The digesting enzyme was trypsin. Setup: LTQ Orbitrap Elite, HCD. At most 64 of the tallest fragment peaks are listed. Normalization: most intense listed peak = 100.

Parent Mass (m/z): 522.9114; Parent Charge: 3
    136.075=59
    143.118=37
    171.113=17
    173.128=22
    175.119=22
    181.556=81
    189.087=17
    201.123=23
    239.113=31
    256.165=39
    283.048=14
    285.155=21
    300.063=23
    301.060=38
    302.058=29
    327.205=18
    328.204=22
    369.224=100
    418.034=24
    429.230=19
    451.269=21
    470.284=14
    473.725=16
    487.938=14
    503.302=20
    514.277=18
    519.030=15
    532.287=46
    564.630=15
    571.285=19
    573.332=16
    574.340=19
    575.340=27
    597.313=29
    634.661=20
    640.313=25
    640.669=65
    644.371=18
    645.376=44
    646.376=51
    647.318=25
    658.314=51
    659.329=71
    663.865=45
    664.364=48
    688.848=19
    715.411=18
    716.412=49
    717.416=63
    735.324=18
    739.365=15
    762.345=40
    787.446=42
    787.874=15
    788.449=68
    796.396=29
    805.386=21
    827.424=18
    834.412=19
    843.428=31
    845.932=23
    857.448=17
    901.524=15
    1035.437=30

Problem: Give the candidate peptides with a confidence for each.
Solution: RPTTDSFDDYPPR, very high

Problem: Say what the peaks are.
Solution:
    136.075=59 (imm(Y))
    143.118=37 (none)
    171.113=17 (none)
    173.128=22 (none)
    175.119=22 (y1+)
    181.556=81 (none)
    189.087=17 (none)
    201.123=23 (none)
    239.113=31 (none)
    256.165=39 (none)
    283.048=14 (none)
    285.155=21 (none)
    300.063=23 (none)
    301.060=38 (none)
    302.058=29 (none)
    327.205=18 (none)
    328.204=22 (none)
    369.224=100 (y3+)
    418.034=24 (none)
    429.230=19 (none)
    451.269=21 (none)
    470.284=14 (none)
    473.725=16 (none)
    487.938=14 (none)
    503.302=20 (none)
    514.277=18 (y4-H2O+)
    519.030=15 (none)
    532.287=46 (y4+)
    564.630=15 (none)
    571.285=19 (b5+)
    573.332=16 (none)
    574.340=19 (none)
    575.340=27 (none)
    597.313=29 (none)
    634.661=20 (none)
    640.313=25 (b6-H2O+)
    640.669=65 (none)
    644.371=18 (none)
    645.376=44 (none)
    646.376=51 (none)
    647.318=25 (y5+)
    658.314=51 (b6+)
    659.329=71 (none)
    663.865=45 (none)
    664.364=48 (none)
    688.848=19 (none)
    715.411=18 (none)
    716.412=49 (none)
    717.416=63 (none)
    735.324=18 (none)
    739.365=15 (none)
    762.345=40 (y6+)
    787.446=42 (none)
    787.874=15 (none)
    788.449=68 (none)
    796.396=29 (none)
    805.386=21 (b7+)
    827.424=18 (none)
    834.412=19 (none)
    843.428=31 (none)
    845.932=23 (none)
    857.448=17 (none)
    901.524=15 (none)
    1035.437=30 (b9+)

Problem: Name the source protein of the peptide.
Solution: Eukaryotic translation initiation factor 4B (Eif4b, Q8BGD9), residues 202 to 214.

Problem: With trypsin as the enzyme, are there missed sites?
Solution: Zero.